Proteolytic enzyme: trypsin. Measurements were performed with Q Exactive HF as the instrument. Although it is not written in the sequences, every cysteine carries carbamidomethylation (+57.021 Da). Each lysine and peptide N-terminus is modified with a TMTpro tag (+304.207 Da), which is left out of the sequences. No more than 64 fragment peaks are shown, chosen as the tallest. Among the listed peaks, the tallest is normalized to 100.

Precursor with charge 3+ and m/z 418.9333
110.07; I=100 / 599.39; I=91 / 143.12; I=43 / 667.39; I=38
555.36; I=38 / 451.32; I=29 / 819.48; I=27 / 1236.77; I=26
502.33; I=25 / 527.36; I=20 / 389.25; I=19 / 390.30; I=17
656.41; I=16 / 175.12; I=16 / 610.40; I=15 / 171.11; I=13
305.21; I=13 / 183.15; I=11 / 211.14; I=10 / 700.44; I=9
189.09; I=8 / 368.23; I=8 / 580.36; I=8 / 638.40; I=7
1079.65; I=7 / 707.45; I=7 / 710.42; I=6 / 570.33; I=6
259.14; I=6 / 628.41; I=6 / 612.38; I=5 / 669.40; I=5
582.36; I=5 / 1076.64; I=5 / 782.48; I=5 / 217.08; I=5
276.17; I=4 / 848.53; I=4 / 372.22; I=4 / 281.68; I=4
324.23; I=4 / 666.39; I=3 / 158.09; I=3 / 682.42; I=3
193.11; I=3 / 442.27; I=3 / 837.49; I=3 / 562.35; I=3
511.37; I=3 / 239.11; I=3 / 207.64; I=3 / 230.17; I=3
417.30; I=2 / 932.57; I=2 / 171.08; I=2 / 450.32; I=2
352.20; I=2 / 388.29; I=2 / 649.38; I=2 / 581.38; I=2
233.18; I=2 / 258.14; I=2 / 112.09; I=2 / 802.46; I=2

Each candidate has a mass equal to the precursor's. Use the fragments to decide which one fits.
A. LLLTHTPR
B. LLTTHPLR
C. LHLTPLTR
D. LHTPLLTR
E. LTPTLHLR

Choice D (LHTPLLTR). In terms of matched b and y ions, the counts are 2 for A, 2 for B, 6 for C, 9 for D and 2 for E.

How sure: firm, 99%
Peak assignments: 110.07 = imm H, 112.09 = imm R-NH3, 158.09 = y1-NH3, 175.12 = y1, 183.15 = int(PL-CO), 211.14 = int(PL), 239.11 = int(HT), 259.14 = y2-NH3, 276.17 = y2, 305.21 = tag ion, 324.23 = int(PLL), 368.23 = b4-H2O^2, 372.22 = y3-NH3, 389.25 = y3, 390.30 = a1, 502.33 = y4, 527.36 = a2, 555.36 = b2, 581.38 = y5-H2O, 582.36 = y5-NH3, 599.39 = y5, 628.41 = a3, 638.40 = b3-H2O, 656.41 = b3, 682.42 = y6-H2O, 700.44 = y6, 819.48 = y7-H2O, 837.49 = y7, 848.53 = b5-H2O